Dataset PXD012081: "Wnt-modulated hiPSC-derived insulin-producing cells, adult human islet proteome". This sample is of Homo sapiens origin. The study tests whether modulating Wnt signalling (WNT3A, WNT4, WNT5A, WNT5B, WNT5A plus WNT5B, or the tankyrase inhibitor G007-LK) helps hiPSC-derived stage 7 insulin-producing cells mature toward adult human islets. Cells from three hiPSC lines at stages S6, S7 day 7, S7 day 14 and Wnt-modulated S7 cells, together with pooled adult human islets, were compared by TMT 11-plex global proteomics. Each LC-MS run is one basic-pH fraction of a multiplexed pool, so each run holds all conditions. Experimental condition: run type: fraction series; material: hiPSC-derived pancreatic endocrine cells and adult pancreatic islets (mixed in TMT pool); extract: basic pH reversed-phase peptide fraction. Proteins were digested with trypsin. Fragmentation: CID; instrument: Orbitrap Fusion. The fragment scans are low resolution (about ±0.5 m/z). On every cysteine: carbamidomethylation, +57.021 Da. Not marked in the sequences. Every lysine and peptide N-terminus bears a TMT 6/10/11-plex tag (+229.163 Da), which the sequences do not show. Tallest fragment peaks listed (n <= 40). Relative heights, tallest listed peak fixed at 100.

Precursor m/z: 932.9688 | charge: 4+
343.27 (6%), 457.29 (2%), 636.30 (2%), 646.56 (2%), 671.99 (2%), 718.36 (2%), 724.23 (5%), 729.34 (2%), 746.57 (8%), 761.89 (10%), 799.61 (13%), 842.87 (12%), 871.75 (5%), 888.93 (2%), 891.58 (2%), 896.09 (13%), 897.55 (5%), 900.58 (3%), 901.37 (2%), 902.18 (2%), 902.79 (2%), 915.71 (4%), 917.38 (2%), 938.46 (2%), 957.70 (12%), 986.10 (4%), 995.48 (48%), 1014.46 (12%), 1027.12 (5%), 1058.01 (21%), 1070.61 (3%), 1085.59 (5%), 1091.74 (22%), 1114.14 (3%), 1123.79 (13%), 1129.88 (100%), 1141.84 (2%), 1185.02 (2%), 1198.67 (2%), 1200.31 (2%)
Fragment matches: 343.27 y3 | 746.57 y7 | 1085.59 b13++ | 761.89 b14+++ | 799.61 b15+++ | 842.87 b16+++ | 957.70 b19+++ | 995.48 b20+++ | 1014.46 b21+++ | 1058.01 b22+++ | 1091.74 b23+++ | 1129.88 b24+++ | 900.58 b4-H2O | 1123.79 b24-H2O+++ | 896.09 b10++ or b17+++
Proposed peptides:
1) KSEDEEDAAKDTYIIECQGIGMTNPNL: very strong
Molecular formula: C150[13C]12H261N36[15N]3O56S2 | Monoisotopic mass: 3727.8529 Da | Precursor mass error: -1.8 ppm | Share of listed intensity explained: 82% | Neutral mass: 3727.846 Da | Residues the ladder does not order: K1-Y13, C17-G19, P25-L27